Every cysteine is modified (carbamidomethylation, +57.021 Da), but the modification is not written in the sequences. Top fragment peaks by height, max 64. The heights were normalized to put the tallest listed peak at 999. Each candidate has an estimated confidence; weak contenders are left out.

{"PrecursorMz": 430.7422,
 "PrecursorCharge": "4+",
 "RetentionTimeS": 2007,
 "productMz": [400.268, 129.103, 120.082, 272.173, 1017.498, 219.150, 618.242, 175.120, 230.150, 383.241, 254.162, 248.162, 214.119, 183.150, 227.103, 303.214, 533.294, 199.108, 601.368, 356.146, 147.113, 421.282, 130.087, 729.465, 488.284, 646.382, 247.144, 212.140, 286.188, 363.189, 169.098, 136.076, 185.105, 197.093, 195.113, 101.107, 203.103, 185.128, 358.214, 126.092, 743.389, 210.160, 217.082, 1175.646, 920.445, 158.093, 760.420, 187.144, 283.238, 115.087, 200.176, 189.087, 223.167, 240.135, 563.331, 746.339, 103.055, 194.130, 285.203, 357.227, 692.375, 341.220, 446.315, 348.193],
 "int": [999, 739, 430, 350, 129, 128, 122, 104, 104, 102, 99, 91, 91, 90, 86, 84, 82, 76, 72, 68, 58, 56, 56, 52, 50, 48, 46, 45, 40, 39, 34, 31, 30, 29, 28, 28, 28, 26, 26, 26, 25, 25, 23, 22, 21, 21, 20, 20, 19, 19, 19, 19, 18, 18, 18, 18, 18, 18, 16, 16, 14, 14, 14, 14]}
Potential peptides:
#1 KVFVTKPEEFDPRK (prob. 0.90)
Modified residues: none
Formula: C80H126N20O22
Monoisotopic mass: 1718.9356 Da
Mass error: +2.4 ppm
Share of listed intensity explained: 57%
Cleavages seen: 5 of 13
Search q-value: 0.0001
Protein: Class II fructose-1,6-bisphosphate aldolase (fba, A0A0B7GVL6)
Order taken from the database: K1-K6, E8-D11
Fragment assignments:
  147.113 y1 +K
  303.214 y2 +R
  400.268 y3 +P
  920.445 y7
  1017.498 y8 +P
  129.103 y1-H2O
  130.087 y1-NH3
  285.203 y2-H2O
  286.188 y2-NH3
  383.241 y3-NH3
  210.160 b2-H2O
  357.227 b3-H2O
  358.214 b3-NH3
  101.107 a1
  200.176 a2
  348.193 int(FVT)
  356.146 int(PEE)
  618.242 int(PEEFD)
  120.082 imm. F

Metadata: Digestion: trypsin. The measurements were made on Q Exactive.